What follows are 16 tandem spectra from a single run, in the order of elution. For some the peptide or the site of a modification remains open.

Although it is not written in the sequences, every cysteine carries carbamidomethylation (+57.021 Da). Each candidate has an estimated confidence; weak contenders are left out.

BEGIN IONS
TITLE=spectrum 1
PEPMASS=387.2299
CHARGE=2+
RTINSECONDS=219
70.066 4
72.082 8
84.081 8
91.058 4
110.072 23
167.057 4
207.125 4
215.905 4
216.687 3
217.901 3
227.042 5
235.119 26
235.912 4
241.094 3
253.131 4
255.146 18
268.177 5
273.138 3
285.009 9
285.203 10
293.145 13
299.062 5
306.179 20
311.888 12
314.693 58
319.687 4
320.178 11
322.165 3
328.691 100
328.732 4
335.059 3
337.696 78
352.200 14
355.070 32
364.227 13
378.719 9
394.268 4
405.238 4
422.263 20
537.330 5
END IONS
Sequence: unassigned

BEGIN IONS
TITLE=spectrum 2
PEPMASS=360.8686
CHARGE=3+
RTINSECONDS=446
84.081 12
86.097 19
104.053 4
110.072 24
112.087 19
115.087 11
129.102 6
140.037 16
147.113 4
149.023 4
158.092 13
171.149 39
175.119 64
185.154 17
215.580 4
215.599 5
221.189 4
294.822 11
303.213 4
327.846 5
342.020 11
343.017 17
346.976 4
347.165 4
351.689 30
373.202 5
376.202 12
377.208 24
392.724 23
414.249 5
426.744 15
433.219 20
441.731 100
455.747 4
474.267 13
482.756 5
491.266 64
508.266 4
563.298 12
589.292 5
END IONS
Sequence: VVHRDLGRE
Assignment confidence: 0.95
Elemental formula: C45H77N17O14 | Calculated monoisotopic mass: 1079.5836 Da | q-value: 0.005 | Source protein: Nucleotide-binding protein FRAAL4592 (FRAAL4592, Q0RH01)
Peak assignments: {"441.731": "y7 2+", "491.266": "y8 2+", "171.149": "a2", "110.072": "immonium H", "433.219": "y7-NH3 2+", "86.097": "immonium L/I", "112.087": "immonium R-NH3", "474.267": "y4", "294.822": "y7 3+", "327.846": "y8 3+", "373.202": "y6 2+", "589.292": "y5", "482.756": "y8-NH3 2+", "508.266": "internal VHRD"}

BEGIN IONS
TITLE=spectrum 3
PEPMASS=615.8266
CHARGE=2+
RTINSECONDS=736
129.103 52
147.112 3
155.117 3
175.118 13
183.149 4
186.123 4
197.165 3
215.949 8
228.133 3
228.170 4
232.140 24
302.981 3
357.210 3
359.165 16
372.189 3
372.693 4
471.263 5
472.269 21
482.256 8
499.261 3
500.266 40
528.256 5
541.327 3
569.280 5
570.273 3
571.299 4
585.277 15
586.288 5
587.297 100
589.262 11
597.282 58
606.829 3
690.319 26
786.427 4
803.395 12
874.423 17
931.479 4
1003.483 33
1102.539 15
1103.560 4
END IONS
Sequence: none found

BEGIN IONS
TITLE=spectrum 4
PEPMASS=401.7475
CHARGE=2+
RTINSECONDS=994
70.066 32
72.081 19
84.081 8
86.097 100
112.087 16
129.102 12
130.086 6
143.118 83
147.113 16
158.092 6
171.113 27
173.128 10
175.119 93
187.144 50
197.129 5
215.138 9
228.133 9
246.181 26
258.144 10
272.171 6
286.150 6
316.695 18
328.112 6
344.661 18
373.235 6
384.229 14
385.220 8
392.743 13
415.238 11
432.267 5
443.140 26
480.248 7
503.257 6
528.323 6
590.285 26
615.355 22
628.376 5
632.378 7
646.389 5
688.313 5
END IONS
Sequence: GLSLTRR
Assignment confidence: 0.85
Elemental formula: C33H63N13O10 | Calculated monoisotopic mass: 801.4821 Da | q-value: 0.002 | Source protein: Enoyl-[acyl-carrier-protein] reductase [NADH] (NADH-dependent enoyl-ACP reductase) (FRAAL4522, Q0RH69)
Peak assignments: {"86.097": "immonium L/I", "175.119": "y1", "143.118": "a2", "187.144": "internal LT-CO", "171.113": "b2", "615.355": "y5-NH3", "316.695": "y5 2+", "112.087": "immonium R-NH3", "392.743": "p-H2O 2+", "415.238": "y3-NH3", "258.144": "b3", "215.138": "internal LT", "632.378": "y5", "158.092": "y1-NH3", "528.323": "y4-NH3", "373.235": "y6 2+", "197.129": "internal LT-H2O", "432.267": "y3", "628.376": "b6"}

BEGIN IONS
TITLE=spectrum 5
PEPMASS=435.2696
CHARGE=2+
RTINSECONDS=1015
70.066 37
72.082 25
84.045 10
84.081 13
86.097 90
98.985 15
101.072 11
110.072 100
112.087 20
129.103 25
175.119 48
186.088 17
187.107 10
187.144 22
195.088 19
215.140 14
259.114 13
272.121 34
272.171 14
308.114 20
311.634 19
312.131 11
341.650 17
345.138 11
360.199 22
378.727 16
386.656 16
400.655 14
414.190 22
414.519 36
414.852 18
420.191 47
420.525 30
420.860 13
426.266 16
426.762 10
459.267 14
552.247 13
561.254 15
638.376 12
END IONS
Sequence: LTLNRPR
Assignment confidence: 0.45
Peak assignments: {"86.097": "immonium L/I", "175.119": "y1", "70.066": "immonium P", "187.144": "a2", "112.087": "immonium R-NH3", "426.266": "p-H2O 2+", "378.727": "y6 2+", "272.171": "y2", "215.140": "b2", "638.376": "y5-NH3", "426.762": "p-NH3 2+"}

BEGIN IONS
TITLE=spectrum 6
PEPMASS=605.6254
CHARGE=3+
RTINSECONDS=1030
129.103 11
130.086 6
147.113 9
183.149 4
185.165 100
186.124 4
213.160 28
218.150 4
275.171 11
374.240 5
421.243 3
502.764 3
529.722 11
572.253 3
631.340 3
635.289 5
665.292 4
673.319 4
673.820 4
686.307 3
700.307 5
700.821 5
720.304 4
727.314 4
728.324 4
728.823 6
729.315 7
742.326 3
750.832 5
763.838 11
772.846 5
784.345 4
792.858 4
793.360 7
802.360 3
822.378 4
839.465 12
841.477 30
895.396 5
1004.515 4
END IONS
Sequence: no confident match

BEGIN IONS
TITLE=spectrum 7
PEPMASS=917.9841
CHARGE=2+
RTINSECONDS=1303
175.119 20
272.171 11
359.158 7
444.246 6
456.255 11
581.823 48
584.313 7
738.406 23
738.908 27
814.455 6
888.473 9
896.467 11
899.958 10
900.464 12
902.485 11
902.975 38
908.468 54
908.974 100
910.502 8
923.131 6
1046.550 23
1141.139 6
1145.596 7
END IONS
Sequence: no reliable match

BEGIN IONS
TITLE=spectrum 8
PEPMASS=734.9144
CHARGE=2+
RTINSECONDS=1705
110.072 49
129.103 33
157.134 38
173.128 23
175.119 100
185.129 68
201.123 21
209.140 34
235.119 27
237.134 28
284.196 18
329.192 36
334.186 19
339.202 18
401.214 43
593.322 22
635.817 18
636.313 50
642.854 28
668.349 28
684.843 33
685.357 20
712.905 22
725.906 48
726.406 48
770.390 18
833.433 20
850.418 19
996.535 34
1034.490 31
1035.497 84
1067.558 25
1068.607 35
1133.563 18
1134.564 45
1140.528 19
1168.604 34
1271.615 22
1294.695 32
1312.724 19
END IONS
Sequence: not identified

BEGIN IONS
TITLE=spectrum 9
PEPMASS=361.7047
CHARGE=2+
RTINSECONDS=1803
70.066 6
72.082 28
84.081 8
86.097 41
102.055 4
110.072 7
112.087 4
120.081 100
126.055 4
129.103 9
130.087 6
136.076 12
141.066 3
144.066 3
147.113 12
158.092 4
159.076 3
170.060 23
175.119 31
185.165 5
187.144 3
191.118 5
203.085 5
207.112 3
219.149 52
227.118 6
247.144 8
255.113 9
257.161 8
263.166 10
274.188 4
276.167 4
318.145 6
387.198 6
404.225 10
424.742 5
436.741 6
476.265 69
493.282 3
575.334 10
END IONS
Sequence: unidentified

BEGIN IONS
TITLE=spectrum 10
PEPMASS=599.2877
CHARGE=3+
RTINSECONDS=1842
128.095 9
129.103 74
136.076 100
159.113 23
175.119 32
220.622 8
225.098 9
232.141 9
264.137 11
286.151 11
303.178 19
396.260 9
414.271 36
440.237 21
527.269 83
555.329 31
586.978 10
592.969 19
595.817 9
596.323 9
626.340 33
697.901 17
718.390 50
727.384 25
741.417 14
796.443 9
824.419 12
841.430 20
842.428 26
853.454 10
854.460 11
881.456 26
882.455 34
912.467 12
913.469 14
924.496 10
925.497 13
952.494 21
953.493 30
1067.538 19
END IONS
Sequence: not identified

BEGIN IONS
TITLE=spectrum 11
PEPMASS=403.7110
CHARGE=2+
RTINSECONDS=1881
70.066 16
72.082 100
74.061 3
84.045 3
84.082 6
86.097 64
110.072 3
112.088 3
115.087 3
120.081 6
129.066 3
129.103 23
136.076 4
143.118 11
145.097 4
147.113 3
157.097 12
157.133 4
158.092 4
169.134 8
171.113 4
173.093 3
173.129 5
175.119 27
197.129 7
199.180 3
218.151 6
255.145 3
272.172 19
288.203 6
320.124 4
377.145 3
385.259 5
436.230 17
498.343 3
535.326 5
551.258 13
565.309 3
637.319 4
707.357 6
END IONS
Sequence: unknown

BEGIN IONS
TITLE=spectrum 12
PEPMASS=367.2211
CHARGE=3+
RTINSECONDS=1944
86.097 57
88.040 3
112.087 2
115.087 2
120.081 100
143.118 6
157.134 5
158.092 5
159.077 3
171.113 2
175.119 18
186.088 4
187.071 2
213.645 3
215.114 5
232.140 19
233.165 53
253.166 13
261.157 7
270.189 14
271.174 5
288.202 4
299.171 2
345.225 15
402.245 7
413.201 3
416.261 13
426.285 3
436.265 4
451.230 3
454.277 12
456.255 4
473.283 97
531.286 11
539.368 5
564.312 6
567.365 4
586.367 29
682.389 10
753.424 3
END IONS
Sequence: EIVATAVAGLR
Assignment confidence: 0.80
Peak assignments: {"86.097": "immonium L/I", "586.367": "y6", "175.119": "y1", "345.225": "y3", "416.261": "y4", "158.092": "y1-NH3", "271.174": "y2-NH3", "288.202": "y2", "299.171": "internal AVAG", "112.087": "immonium R-NH3"}
Likely also present: LRPSLDALGR/3 at m/z 366.55, with y2 232.140, b4 454.277, y5 531.286, b5 567.365, b6 682.389, b7 753.424

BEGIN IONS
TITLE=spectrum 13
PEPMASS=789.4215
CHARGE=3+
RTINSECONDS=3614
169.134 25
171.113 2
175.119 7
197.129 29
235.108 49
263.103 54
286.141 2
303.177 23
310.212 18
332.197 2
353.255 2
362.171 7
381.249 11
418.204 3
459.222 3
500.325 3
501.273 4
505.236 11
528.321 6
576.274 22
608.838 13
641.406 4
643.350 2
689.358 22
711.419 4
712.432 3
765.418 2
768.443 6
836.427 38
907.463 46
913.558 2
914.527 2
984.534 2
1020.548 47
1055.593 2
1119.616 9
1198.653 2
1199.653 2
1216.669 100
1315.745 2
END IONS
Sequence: no reliable match
Seems to contain ions of: DFVPVLAFLASDGAR/2 at m/z 789.42, with y1 175.119, b2 263.103, y3 303.177, b3 362.171, y4 418.204, b4 459.222, y5 505.236, y6 576.274, y7 689.358, y8 836.427, y9 907.463, y10 1020.548, y11 1119.616, y12 1216.669, y13 1315.745

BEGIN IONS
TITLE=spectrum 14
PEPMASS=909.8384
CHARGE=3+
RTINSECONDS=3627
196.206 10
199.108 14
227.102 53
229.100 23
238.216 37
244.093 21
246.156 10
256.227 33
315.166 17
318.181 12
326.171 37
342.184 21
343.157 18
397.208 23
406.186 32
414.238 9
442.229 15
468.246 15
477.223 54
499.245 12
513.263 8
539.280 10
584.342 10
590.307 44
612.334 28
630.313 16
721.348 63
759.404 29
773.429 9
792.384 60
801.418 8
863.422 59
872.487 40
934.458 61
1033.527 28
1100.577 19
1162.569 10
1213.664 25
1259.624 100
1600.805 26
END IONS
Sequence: none found

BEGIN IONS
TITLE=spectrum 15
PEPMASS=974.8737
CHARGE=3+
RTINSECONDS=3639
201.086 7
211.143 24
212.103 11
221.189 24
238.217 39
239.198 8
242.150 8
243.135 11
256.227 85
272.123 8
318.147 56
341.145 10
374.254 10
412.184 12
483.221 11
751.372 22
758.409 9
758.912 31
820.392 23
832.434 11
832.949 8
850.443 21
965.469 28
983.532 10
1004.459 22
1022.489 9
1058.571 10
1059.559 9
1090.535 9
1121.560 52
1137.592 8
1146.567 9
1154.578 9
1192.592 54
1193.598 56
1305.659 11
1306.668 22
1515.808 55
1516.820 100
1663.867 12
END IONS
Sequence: unknown
Seems to contain ions of: AAEGTALELEDSAFPLLAGVDVFDDAKR/3 at m/z 974.16, with b3 272.123, y3 374.254, y6 751.372, y7 850.443, y8 965.469, y10 1121.560, y11 1192.592, y14 1515.808

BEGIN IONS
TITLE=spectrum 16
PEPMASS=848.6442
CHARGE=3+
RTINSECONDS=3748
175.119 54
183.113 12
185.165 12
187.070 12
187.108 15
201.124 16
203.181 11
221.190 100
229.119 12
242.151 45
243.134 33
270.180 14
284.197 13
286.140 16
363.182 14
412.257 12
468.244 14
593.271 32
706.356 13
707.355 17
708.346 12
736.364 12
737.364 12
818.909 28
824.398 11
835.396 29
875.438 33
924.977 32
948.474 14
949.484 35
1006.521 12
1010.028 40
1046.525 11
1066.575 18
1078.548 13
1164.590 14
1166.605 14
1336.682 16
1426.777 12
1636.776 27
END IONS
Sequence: not identified
Seems to contain ions of: EGVVTVEESNTFGLELELTEGMR/3 at m/z 847.08, with y1 175.119, b2 187.070, b3 286.140, y3 363.182, y5 593.271, y6 706.356, y7 835.396

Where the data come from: This sample is of Frankia alni ACN14a origin. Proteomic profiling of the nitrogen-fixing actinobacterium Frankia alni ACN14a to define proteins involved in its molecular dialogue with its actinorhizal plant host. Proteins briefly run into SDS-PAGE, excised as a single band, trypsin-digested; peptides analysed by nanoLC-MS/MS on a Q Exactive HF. Experimental condition: strain: ACN14a. The protease used was trypsin.